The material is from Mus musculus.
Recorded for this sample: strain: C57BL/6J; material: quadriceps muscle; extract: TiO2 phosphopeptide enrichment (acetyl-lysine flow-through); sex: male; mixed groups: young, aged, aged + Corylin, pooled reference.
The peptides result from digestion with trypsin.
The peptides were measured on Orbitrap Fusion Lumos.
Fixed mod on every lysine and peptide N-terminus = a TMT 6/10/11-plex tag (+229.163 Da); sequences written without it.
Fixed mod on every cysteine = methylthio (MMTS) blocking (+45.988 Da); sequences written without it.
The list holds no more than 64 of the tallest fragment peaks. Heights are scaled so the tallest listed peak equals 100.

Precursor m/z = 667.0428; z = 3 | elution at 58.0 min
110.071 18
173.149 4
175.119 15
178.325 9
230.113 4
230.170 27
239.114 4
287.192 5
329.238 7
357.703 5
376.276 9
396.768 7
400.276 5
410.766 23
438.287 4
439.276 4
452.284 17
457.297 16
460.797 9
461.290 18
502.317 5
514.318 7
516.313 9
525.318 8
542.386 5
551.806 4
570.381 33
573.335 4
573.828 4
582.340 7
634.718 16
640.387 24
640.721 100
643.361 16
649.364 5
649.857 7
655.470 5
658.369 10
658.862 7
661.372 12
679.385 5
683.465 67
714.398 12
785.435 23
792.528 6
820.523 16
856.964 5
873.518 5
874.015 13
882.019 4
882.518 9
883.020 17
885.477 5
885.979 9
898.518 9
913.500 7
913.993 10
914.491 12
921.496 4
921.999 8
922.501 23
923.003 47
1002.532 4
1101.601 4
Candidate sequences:
  GLNEAAIVNKY(ph)LR 90%
Chemical formula: C81[13C]8H150N21[15N]2O26P
Calculated mass: 1998.1069 Da
Error: -0.2 ppm
Share of listed intensity explained: 18%
Bond coverage: 9 of 12
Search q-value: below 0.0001
Organism: Mus musculus
Order not shown by the fragments: N9-L12
Marked peaks: 230.170 (tag ion), 785.435 (b6), 643.361 (b4), 175.119 (y1), 714.398 (b5), 661.372 (p-17^3), 898.518 (b7), 514.318 (b3), 400.276 (b2), 287.192 (b1), 856.964 (y12^2), 1002.532 (y5), 1101.601 (y6)